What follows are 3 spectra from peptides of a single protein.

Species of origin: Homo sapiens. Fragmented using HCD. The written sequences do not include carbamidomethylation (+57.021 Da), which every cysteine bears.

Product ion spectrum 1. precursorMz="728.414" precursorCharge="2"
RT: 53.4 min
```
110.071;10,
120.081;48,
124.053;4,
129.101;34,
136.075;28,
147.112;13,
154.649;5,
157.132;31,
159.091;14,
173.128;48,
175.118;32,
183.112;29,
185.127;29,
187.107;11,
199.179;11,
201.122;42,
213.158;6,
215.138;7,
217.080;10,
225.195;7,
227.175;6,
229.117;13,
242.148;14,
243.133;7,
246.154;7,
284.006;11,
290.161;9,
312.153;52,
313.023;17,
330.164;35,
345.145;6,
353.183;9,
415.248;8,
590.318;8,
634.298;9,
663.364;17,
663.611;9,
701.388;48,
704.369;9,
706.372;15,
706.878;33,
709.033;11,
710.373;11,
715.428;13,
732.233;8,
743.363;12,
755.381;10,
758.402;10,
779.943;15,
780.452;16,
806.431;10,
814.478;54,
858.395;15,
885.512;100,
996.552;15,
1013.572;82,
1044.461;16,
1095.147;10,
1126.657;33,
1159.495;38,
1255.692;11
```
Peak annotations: int. AL-CO = 157.132; a2 = 173.128; y1 = 175.118; b2-H2O = 183.112; int. AL = 185.127; b2 = 201.122; int. EI-CO = 215.138; int. SE = 217.080; int. EV = 229.117; int. IQ = 242.148; int. EI = 243.133; y2 = 246.154; b3-H2O = 312.153; b3 = 330.164; y6 = 701.388; y7 = 814.478; y8 = 885.512; y9-NH3 = 996.552; y9 = 1013.572; y10 = 1126.657; y11 = 1255.692
First choice: ISEIQALQEVVAR [very likely]

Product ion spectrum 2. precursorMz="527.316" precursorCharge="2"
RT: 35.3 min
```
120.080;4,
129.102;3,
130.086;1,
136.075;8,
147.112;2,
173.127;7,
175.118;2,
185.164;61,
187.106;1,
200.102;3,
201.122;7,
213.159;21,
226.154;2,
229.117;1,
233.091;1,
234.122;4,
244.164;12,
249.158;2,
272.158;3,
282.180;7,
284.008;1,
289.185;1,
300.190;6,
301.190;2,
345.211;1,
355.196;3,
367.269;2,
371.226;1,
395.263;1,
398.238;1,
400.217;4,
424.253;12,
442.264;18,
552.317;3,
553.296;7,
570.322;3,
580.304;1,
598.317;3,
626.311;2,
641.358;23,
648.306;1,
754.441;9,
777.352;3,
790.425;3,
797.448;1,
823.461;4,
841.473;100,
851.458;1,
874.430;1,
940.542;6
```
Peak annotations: y1-H2O = 129.102; y1-NH3 = 130.086; y1 = 147.112; int. SL-CO = 173.127; a2 = 185.164; int. VS = 187.106; int. AQ = 200.102; int. SL = 201.122; b2 = 213.159; y2-H2O = 226.154; y2 = 244.164; int. SLA = 272.158; b3-H2O = 282.180; b3 = 300.190; y3 = 345.211; int. VSLA = 371.226; b4-H2O = 395.263; int. SLAQ = 400.217; y4-H2O = 424.253; y4 = 442.264; y5-NH3 = 553.296; y5 = 570.322; y6 = 641.358; y7 = 754.441; y8-H2O = 823.461; y8 = 841.473; y9 = 940.542
First choice: LVSLAQPTPK [near certain]

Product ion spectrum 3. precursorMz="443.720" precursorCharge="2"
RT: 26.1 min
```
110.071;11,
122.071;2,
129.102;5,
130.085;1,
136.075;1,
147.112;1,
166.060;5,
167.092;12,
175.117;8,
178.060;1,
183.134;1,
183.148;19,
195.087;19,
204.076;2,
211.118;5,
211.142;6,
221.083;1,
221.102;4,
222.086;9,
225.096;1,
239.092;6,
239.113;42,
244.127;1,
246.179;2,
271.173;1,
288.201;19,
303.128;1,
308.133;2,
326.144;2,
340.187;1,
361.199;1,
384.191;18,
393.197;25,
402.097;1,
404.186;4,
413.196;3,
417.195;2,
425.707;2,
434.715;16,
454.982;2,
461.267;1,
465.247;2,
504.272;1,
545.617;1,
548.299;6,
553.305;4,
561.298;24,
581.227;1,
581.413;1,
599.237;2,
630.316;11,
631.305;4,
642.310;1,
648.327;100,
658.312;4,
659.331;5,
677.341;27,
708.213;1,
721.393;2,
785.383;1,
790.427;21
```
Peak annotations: imm(H) = 110.071; y1 = 175.117; a2 = 211.118; b2-H2O = 221.102; int. HS = 225.096; b2 = 239.113; y4-NH3++ = 244.127; y2-NH3 = 271.173; y2 = 288.201; b3-H2O = 308.133; b3 = 326.144; y7-H2O++ = 384.191; y7++ = 393.197; parent-H2O++ = 434.715; y4 = 504.272; y5 = 561.298; b6-H2O = 581.227; b6 = 599.237; y6-H2O = 630.316; y6-NH3 = 631.305; y6 = 648.327; y7 = 785.383
First choice: THSGSELR [near certain]

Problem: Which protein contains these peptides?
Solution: Nuclear receptor subfamily 2 group E member 1 (NR2E1, Q9Y466).

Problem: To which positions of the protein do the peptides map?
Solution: LVSLAQPTPK (156-165), ISEIQALQEVVAR (262-274), THSGSELR (299-306).

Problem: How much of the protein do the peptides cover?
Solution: They cover 8% of the protein, 31 of its 385 residues.